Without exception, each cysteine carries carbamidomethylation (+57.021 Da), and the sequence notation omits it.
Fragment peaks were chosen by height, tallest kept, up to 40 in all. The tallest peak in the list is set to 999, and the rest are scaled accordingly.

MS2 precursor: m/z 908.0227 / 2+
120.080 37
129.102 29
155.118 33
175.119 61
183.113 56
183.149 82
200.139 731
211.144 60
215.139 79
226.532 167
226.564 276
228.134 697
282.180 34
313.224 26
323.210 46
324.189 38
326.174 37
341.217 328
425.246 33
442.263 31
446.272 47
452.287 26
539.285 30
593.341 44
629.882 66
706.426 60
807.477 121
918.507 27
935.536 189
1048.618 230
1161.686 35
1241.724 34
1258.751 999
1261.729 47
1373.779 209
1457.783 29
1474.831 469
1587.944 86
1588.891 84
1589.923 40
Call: NLITDPILQTLFSLAR
Certainty: 99%
Modified residues: none
Formula: C83H139N21O24
Theoretical neutral mass: 1814.0302 Da
Source protein: Glucose-6-phosphate isomerase (FOMPIDRAFT_1033695, S8F3E9)
Residues: 63-78
Neutral mass: 1814.031 Da
Order not shown by the fragments: N1-L2, S13-A15
Peak labels:
imm. F: 120.080
y1: 175.119
int(PI-CO): 183.149
a2: 200.139
int(PI): 211.144
int(IT): 215.139
b2: 228.134
a3: 313.224
b3-H2O: 323.210
b3-NH3: 324.189
int(DPI): 326.174
b3: 341.217
b4-NH3: 425.246
b4: 442.263
y4: 446.272
int(PILQ): 452.287
b5-H2O: 539.285
y5: 593.341
y11 2+: 629.882
y6: 706.426
y7: 807.477
y8-NH3: 918.507
y8: 935.536
y9: 1048.618
y10: 1161.686
y11-NH3: 1241.724
y11: 1258.751
y12: 1373.779
y13: 1474.831

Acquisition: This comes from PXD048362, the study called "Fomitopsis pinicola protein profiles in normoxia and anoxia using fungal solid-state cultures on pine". Sample origin: Fomitopsis pinicola. For digestion, trypsin was used. The mass spectrometer was Orbitrap Exploris 480.